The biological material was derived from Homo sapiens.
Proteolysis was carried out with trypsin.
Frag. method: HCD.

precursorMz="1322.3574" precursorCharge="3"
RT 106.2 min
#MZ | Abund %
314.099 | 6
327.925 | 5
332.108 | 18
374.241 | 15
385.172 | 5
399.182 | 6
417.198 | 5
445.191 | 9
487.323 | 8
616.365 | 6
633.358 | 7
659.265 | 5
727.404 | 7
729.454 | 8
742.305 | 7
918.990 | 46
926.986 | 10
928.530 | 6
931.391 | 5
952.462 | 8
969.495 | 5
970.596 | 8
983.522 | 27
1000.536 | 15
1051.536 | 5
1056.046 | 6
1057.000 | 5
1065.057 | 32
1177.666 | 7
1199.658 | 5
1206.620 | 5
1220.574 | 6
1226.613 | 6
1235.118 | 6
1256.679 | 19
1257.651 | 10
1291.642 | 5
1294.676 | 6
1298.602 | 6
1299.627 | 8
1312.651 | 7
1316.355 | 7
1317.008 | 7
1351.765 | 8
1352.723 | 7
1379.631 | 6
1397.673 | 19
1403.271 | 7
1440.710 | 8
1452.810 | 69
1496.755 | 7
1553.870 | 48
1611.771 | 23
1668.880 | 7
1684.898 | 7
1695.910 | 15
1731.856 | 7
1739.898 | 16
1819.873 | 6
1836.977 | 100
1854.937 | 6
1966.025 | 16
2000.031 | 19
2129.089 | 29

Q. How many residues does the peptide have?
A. The peptide has 36 residues.

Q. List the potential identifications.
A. ESDIMTTNGVIHVVDKLLYPADTPVGNDQLLEILNK
Assignment confidence: 0.99

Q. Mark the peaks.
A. b3-H2O = 314.099 | b3 = 332.108 | y3 = 374.241 | PADT internal = 385.172 | a4 = 417.198 | b4 = 445.191 | y4 = 487.323 | y5 = 616.365 | b6-H2O = 659.265 | y6 = 729.454 | y17 2+ = 918.990 | b17 2+ = 926.986 | b9-H2O = 931.391 | y8 = 970.596 | b18 2+ = 983.522 | y18 2+ = 1000.536 | b19-H2O 2+ = 1056.046 | b19 2+ = 1065.057 | y21 2+ = 1177.666 | y10 = 1199.658 | b22 2+ = 1206.620 | y11 = 1256.679 | b12 = 1298.602 | p-H2O 3+ = 1316.355 | b13 = 1397.673 | b27 2+ = 1440.710 | y13 = 1452.810 | b14 = 1496.755 | y14 = 1553.870 | b15 = 1611.771 | y15 = 1668.880 | b16 = 1739.898 | y17 = 1836.977 | b18 = 1966.025 | y18 = 2000.031 | b19 = 2129.089

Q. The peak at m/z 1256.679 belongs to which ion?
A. Identity of m/z 1256.679: y11 - the last 11 residues (GNDQLLEILNK), charge 1+.

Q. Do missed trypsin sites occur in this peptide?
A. 1; cleavage was missed after K16.

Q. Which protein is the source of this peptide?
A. Periostin (POSTN, Q15063), residues 611 to 646.